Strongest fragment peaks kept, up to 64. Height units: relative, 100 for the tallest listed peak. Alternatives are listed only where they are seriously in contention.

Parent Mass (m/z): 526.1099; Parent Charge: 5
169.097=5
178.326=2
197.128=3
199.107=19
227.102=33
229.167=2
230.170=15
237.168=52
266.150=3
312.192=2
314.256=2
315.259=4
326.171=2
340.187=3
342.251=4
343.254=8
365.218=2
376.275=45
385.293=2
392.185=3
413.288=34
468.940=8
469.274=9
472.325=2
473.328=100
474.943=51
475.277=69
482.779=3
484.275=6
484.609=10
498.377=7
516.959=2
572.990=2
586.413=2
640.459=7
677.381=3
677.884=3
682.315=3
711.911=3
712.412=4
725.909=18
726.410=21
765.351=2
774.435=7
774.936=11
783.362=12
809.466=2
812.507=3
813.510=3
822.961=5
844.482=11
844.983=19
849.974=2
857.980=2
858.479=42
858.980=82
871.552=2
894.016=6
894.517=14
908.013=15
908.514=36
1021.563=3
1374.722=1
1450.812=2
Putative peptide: (+229.16)-IAIITQ(-17.03)REESPPPAVPEIPK(+229.16)
Certainty: 0.65
Other candidates: another sequence or form (0.35)
Peaks accounted for: 473.33: y2, 858.98: b14^2+ M+1, 237.17: y2^2+, 376.28: y1, 858.48: b14^2+, 726.41: b11^2+ M+1, 725.91: b11^2+, 908.01: b15^2+, 230.17: intact tag, 774.94: b12^2+ M+1, 343.25: b1, 774.44: b12^2+, 640.46: b4, 822.96: b13^2+, 315.26: a1, 677.88: b10^2+ M+1, 340.19: PEI internal, 266.15: PPA internal, 677.38: b10^2+, 812.51: y5, 365.22: PPAV internal, 586.41: y3, 1450.81: b11, 849.97: b14-17^2+, 326.17: ITQ(-17.03) internal

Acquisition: The sample was prepared from Mus musculus. Recorded for this sample: strain: C57BL/6J; material: quadriceps muscle; extract: TiO2 phosphopeptide enrichment (acetyl-lysine flow-through); sex: female; mixed groups: young, aged, aged + Corylin, pooled reference. Proteins were subjected to digestion with trypsin. MS instrument: Orbitrap Fusion Lumos.